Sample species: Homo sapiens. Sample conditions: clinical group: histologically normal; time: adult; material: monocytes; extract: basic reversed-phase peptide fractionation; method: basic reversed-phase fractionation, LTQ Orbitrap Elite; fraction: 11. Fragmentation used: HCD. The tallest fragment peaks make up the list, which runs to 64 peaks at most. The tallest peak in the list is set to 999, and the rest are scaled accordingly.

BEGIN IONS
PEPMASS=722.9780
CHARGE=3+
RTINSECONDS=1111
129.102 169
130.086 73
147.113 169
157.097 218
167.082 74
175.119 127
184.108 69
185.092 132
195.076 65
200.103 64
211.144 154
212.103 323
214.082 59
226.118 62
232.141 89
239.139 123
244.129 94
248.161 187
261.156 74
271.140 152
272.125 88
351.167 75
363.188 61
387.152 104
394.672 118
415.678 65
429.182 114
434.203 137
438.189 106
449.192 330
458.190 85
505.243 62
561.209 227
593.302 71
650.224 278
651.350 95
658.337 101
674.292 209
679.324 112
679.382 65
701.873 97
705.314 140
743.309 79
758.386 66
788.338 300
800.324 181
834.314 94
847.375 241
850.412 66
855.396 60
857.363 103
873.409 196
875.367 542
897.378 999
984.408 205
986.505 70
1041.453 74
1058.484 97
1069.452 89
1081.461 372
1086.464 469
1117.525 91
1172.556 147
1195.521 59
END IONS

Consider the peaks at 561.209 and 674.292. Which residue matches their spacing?
The match is leucine or isoleucine (L/I): gap 113.083, residue mass 113.084.

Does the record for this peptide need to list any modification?
Yes, namely carbamidomethylation on C1 and carbamidomethylation on C15.

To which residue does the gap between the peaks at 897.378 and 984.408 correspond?
The spacing comes out at 87.030. That corresponds to serine (S), residue mass 87.032.

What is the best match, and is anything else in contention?
C(cam)REDLNSPNPSPGGC(cam)YDTK
Reliability: 99%

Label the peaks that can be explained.
y1-H2O	129.102
y1-NH3	130.086
y1	147.113
internal SP-CO	157.097
internal SP-H2O	167.082
internal PN-CO	184.108
internal SP	185.092
internal PN	212.103
y2	248.161
y3	363.188
b6++	394.672
b7-H2O++	429.182
b7++	438.189
y8++	449.192
b4	561.209
internal PGGC(cam)YD	650.224
b5	674.292
y6	743.309
b6	788.338
y7	800.324
a7	847.375
b7-H2O	857.363
b7	875.367
y8	897.378
y9	984.408
y10	1081.461
b9	1086.464

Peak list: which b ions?
b4, b5, b6, b7 and b9.

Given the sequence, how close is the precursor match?
m/z calculated: 722.9775. Resulting error: +0.7 ppm.

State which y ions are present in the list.
y1, y2, y3, y6, y7, y8, y9 and y10.